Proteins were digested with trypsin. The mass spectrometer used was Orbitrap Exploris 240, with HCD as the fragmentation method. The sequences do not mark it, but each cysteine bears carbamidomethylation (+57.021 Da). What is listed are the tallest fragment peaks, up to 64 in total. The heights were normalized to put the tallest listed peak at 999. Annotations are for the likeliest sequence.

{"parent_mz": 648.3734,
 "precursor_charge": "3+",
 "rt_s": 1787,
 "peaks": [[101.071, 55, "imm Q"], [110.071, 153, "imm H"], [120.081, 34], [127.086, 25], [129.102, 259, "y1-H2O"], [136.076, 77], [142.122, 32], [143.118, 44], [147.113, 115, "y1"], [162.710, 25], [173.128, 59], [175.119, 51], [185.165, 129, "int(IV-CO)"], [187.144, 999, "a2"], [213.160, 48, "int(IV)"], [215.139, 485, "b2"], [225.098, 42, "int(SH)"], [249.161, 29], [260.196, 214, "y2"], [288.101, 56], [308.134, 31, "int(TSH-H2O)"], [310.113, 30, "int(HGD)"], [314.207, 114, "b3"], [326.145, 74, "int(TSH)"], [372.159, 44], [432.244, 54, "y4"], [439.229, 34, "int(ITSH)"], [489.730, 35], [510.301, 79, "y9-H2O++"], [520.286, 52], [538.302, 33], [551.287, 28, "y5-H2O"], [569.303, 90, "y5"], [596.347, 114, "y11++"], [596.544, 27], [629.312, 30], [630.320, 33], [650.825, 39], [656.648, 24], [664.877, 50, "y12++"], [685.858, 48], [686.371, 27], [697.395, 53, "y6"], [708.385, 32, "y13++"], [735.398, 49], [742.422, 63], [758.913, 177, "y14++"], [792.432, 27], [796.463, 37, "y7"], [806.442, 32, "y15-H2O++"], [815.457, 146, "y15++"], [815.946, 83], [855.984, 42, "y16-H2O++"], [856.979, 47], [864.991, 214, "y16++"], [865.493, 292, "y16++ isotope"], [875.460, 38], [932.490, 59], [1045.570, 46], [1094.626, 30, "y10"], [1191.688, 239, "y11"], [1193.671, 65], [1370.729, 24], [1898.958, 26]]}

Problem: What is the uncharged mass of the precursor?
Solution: From (m/z − 1.00728) × 3 we get 1942.098 Da.

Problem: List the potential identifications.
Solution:
#1 TIVITSHPGQIVKHGDIK	very high

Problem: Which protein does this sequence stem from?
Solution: DnaJ homolog subfamily A member 1 (DNAJA1, P31689), residues 284 to 301.

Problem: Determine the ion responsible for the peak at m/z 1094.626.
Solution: The ion y10 accounts for m/z 1094.626: the last 10 residues (GQIVKHGDIK), charge 1+.

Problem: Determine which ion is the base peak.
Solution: The signal at m/z 187.144 corresponds to a2, namely the first 2 residues (TI), charge 1+, minus CO.